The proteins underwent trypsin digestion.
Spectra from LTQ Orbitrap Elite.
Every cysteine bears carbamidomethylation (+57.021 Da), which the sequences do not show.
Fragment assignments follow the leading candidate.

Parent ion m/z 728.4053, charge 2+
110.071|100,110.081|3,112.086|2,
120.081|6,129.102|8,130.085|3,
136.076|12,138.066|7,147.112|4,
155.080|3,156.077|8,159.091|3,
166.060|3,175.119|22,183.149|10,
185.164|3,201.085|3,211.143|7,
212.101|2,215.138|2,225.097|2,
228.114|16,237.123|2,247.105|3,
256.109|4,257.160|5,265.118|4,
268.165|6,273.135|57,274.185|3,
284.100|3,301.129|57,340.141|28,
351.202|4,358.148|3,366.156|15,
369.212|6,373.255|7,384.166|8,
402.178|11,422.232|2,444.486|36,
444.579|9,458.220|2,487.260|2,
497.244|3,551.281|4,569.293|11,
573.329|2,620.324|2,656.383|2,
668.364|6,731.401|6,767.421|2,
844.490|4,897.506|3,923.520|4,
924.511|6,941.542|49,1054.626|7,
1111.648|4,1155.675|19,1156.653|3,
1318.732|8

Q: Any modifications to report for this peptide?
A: None.

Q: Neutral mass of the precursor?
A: 1454.796 Da = 2 × (m/z − 1.00728).

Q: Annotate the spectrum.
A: 110.071 immonium H | 273.135 a2 | 301.129 b2 | 941.542 y9 | 175.119 y1 | 1155.675 y11 | 136.076 immonium Y | 402.178 b3 | 569.293 PLGTAE internal | 183.149 IP-CO internal | 1318.732 y12 | 384.166 b3-H2O | 211.143 IP internal | 1054.626 y10 | 373.255 y3 | 731.401 y7 | 268.165 PLG internal | 924.511 y9-NH3 | 369.212 PLGT internal | 257.160 y2-NH3 | 844.490 y8 | 265.118 YT internal | 923.520 y9-H2O | 274.185 y2 | 201.085 AE internal | 237.123 YT-CO internal | 215.138 TI internal | 112.086 immonium R-NH3 | 573.329 y5

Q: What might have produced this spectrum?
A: HYTIPLGTAEVVR (secure)

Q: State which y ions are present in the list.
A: y1, y2, y3, y5, y7, y8, y9, y10, y11 and y12.